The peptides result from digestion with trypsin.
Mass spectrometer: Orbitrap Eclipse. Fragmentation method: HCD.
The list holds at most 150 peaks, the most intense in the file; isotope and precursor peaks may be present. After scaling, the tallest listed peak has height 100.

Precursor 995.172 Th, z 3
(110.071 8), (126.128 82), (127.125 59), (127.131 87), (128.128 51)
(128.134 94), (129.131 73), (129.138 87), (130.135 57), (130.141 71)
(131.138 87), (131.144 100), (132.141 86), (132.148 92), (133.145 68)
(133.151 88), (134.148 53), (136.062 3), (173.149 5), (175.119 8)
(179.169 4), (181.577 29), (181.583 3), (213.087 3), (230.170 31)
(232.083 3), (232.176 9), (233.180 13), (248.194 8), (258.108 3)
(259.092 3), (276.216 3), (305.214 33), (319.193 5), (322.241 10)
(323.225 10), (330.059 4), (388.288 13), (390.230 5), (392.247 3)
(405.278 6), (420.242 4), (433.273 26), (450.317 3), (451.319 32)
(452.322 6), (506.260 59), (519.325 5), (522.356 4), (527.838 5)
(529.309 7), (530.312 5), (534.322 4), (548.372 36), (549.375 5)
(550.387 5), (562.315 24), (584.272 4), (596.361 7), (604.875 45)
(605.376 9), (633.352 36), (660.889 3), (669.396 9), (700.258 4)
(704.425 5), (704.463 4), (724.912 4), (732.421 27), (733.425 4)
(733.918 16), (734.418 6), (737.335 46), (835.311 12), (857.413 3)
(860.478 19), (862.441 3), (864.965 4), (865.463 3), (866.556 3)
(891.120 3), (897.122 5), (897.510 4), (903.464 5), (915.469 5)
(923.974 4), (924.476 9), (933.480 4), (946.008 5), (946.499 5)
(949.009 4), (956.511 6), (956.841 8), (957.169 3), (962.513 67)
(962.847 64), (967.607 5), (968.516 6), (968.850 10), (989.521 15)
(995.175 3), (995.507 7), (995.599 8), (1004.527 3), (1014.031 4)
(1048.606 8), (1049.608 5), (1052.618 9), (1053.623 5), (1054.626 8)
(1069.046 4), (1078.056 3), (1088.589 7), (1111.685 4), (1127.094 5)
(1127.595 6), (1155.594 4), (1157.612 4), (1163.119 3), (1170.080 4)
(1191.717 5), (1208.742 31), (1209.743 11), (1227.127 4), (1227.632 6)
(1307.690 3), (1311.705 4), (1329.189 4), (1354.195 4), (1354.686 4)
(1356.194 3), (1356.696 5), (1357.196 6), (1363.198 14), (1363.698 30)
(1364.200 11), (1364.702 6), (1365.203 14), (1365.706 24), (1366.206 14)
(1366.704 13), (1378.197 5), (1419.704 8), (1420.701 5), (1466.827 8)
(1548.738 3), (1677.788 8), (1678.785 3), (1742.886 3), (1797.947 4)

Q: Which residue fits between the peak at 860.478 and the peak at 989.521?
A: The spacing comes out at 129.043. That corresponds to glutamate (E), residue mass 129.043.

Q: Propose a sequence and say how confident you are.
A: (tmtpro)-QEAVQEVS(ph)FDEEPGPPRGVPK(tmtpro)
Confidence: 99%

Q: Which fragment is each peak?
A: 126.128 -> tag reporter; 127.125 -> tag reporter; 127.131 -> tag reporter; 128.128 -> tag reporter; 128.134 -> tag reporter; 129.131 -> tag reporter; 129.138 -> tag reporter; 130.135 -> tag reporter; 130.141 -> tag reporter; 131.138 -> tag reporter; 131.144 -> tag reporter; 132.141 -> tag reporter; 132.148 -> tag reporter; 133.145 -> tag reporter; 133.151 -> tag reporter; 134.148 -> tag reporter; 258.108 -> internal QE; 259.092 -> internal EE; 305.214 -> whole tag; 405.278 -> a1; 433.273 -> b1; 451.319 -> y1; 452.322 -> y1+i; 519.325 -> y7-NH3(2+); 527.838 -> y7(2+); 534.322 -> a2; 548.372 -> y2; 549.375 -> y2+i; 562.315 -> b2; 596.361 -> y9-NH3(2+); 604.875 -> y9(2+); 605.376 -> y9(2+)+i; 633.352 -> b3; 660.889 -> y10-NH3(2+); 669.396 -> y10(2+); 704.425 -> a4; 704.463 -> y4; 724.912 -> y11-H2O(2+); 732.421 -> b4; 733.425 -> b4+i; 733.918 -> y11(2+); 734.418 -> y11(2+)+i; 860.478 -> b5; 864.965 -> y13(2+); 865.463 -> y13(2+)+i; 949.009 -> y15-H3PO4(2+); 962.513 -> precursor-H3PO4(3+); 962.847 -> precursor-H3PO4(3+)+i; 989.521 -> b6; 995.175 -> precursor(3+); 995.507 -> precursor(3+)+i; 1088.589 -> b7; 1111.685 -> y8; 1127.094 -> y18-H3PO4(2+); 1127.595 -> y18-H3PO4(2+)+i; 1157.612 -> b8-H3PO4; 1191.717 -> y9-NH3; 1208.742 -> y9; 1209.743 -> y9+i; 1227.127 -> y20-H3PO4(2+); 1227.632 -> y20-H3PO4(2+)+i; 1419.704 -> b10-H3PO4; 1420.701 -> b10-H3PO4+i; 1466.827 -> y11; 1548.738 -> b11-H3PO4; 1677.788 -> b12-H3PO4; 1678.785 -> b12-H3PO4+i; 1797.947 -> y14-H3PO4

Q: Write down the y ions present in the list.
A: y1, y2, y4, y7, y8, y9, y10, y11 and y13.

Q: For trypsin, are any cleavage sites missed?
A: Missed after R17; count 1.

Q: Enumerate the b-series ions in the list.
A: b1, b2, b3, b4, b5, b6 and b7.